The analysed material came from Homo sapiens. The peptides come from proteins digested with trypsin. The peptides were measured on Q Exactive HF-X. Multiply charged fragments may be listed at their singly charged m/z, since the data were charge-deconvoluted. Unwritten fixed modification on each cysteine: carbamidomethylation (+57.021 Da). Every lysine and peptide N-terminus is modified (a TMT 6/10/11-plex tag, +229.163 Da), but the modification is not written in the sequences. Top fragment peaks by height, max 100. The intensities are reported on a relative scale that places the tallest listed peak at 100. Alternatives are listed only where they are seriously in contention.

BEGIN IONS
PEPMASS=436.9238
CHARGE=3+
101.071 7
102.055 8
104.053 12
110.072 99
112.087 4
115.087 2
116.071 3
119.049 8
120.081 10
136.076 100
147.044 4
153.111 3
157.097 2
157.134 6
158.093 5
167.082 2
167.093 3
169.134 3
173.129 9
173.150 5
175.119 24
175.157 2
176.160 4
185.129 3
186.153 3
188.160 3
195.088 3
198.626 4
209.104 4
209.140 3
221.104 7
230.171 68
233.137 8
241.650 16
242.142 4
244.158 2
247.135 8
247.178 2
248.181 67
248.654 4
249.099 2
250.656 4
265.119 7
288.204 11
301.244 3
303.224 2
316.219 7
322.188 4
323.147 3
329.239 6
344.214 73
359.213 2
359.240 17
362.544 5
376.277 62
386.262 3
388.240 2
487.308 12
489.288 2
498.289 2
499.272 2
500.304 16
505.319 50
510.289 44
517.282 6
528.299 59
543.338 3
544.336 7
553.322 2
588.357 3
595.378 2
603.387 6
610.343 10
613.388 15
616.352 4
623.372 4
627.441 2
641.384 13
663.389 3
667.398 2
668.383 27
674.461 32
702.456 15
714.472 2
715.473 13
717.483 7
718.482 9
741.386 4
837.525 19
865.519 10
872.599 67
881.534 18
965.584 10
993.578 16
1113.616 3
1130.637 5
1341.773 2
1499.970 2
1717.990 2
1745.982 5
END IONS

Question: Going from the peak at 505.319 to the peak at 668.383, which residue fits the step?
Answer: The peaks are 163.064 apart, matching tyrosine (Y) with residue mass 163.063.

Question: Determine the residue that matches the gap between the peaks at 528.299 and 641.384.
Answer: With a residue mass of 113.084, leucine or isoleucine (L/I) matches the gap of 113.085.

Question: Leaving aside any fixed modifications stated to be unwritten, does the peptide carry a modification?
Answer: No, there is none to report.

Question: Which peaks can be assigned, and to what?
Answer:
ion	m/z
y1 +K	376.277
y2 +E	505.319
y3 +Y	668.383
b1 +N	344.214
b3 +PS	528.299
b4 +I	641.384
y2-H2O	487.308
y2-H2O++	244.158
b3-H2O	510.289
b4-H2O	623.372
a1	316.219
a3	500.304
a4	613.388
imm. E	102.055
imm. Y	136.076
intact tag	230.171

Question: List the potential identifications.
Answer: NPSIYEK
Assignment confidence: secure, 98%
Could also be: -

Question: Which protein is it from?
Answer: SAP30-binding protein (SAP30BP, Q9UHR5), residues 161 to 167.

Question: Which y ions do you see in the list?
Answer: y1, y2 and y3.

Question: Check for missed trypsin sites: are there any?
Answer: No, none.